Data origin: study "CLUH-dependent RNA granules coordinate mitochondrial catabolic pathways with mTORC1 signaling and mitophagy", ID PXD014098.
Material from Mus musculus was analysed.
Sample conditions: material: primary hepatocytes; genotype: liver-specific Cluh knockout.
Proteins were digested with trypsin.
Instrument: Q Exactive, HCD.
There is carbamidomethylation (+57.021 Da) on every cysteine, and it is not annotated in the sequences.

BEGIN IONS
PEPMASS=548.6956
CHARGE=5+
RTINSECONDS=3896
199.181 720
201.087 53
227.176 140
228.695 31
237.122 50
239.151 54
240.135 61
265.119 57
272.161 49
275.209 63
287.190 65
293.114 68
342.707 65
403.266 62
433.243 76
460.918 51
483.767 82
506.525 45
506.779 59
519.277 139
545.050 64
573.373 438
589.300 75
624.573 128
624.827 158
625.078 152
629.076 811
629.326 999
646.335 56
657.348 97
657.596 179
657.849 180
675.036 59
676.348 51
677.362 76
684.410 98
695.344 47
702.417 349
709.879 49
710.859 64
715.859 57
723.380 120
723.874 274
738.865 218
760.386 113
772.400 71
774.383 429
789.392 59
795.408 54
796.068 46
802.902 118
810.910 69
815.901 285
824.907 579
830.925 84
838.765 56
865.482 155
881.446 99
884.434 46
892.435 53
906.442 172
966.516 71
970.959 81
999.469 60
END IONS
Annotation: a2 = 199.181 | b2 = 227.176 | y2 = 275.209 | y5++ = 287.190 | y6-H2O++ = 342.707 | y3 = 403.266 | y7++ = 433.243 | y8++ = 483.767 | y5 = 573.373 | y6-H2O = 684.410 | y6 = 702.417 | y14++ = 789.392 | y7 = 865.482
Rank 1: LIAEGTAPRRPQPEEGATYEGIQKK (very likely)
Modified residues: none
Formula: C119H195N35O39
Calculated mass: 2738.4351 Da
Bond coverage: 8 of 24
Protein: Cytosolic 10-formyltetrahydrofolate dehydrogenase (Aldh1l1, Q8R0Y6)
Order not shown by the fragments: A3-P11, Q12-A17, G21-I22